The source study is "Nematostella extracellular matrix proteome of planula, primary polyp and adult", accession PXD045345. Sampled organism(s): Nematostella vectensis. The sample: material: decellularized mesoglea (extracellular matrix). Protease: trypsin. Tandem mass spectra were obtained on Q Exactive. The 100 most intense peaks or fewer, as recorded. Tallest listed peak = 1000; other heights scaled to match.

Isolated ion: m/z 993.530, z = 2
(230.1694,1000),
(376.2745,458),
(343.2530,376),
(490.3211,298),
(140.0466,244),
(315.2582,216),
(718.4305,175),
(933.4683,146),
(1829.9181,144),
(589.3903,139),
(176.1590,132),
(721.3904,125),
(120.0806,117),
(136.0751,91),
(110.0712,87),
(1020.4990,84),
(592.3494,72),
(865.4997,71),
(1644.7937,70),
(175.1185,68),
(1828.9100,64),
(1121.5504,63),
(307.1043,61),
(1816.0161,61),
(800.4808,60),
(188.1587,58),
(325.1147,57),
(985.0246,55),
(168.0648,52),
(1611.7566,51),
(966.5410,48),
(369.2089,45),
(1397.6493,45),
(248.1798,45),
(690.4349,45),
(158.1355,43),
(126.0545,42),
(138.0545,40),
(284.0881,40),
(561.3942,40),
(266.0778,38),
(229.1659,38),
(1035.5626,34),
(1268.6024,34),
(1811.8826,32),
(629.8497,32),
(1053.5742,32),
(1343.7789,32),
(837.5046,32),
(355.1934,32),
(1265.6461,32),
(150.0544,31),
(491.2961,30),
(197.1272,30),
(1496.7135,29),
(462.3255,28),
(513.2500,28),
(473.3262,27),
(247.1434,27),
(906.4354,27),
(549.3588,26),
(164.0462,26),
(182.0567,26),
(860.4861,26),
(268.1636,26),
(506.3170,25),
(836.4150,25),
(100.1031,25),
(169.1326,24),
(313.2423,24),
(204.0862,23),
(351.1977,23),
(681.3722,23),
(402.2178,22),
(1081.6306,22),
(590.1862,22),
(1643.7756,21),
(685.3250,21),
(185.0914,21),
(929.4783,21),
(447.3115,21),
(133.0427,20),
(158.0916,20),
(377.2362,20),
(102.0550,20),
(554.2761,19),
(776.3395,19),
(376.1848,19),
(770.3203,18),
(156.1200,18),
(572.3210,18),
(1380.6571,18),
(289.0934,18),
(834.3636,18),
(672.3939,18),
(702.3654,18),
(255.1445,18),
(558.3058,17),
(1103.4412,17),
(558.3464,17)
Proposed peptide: [+229.1629]-IFVEFTSPDETDK[+229.1629] (prob. 99%)
Modifications: a TMT 6/10/11-plex tag on the N-terminus and a TMT 6/10/11-plex tag on K13
Elemental formula: C85[13C]8H142N16[15N]2O29
Monoisotopic mass: 1985.0399 Da
Backbone bonds with an ion: 12 of 12
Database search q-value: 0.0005
Protein match: RRM domain-containing protein (NEMVEDRAFT_v1g89765, A7RQK4)
Stretches of unproven order: none
Peaks accounted for: 230.1694 (cleaved tag), 376.2745 (y1+), 343.2530 (b1+), 490.3211 (b2+), 315.2582 (a1+), 718.4305 (b4+), 933.4683 (y6+), 589.3903 (b3+), 721.3904 (y4+), 120.0806 (imm. F), 1020.4990 (y7+), 592.3494 (y3+), 865.4997 (b5+), 1121.5504 (y8+), 985.0246 (parent-NH3++), 966.5410 (b6+), 1397.6493 (y10+), 690.4349 (a4+), 561.3942 (a3+), 1035.5626 (b7-H2O+), 1268.6024 (y9+), 1053.5742 (b7+), 837.5046 (a5+), 1265.6461 (b9+), 491.2961 (y2+), 1496.7135 (y11+), 462.3255 (a2+), 247.1434 (internal-FV), 836.4150 (y5+), 1643.7756 (y12+), 185.0914 (internal-SP), 102.0550 (imm. E), 376.1848 (internal-FVE)